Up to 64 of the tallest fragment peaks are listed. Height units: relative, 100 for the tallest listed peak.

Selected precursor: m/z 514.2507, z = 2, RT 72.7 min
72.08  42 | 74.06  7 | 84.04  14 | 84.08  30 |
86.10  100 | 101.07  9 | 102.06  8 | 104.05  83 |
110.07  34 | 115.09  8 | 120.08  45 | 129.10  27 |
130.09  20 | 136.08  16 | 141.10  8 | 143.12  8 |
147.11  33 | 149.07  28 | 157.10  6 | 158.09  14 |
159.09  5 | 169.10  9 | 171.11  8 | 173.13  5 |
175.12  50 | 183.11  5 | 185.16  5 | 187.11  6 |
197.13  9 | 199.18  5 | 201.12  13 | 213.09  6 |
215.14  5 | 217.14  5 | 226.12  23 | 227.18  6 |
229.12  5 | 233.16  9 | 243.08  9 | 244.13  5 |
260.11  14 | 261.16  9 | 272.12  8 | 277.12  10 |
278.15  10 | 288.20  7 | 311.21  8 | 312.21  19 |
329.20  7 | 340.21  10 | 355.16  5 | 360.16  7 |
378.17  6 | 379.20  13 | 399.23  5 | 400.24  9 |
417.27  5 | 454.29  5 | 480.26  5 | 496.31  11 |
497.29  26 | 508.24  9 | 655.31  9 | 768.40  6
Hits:
* MQLFETMK, 99%
Molecular formula: C45H74N10O13S2
Calculated mass: 1026.4878 Da
Intensity explained: 48%
Neutral mass: 1026.487 Da
Fragment annotation: y1 (147.11) | y2 (278.15) | y3 (379.20) | y4 (508.24) | y5 (655.31) | y6 (768.40) | b2 (260.11) | y1-18 (129.10) | y1-17 (130.09) | b2-17 (243.08) | int. FET-18 (360.16) | int. FET (378.17) | immonium T (74.06) | immonium E-18 (84.04) | immonium K-17 (84.08) | immonium L/I (86.10) | immonium Q (101.07) | immonium E (102.06) | immonium M (104.05) | immonium F (120.08)

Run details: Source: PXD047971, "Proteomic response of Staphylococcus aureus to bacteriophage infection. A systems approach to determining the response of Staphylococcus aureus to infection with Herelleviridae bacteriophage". Sample from Staphylococcus aureus. Sample conditions: strain: SA191REV (sequence type 239); material: cells; medium: LB. Digestion enzyme: trypsin. Data acquired on Q Exactive HF.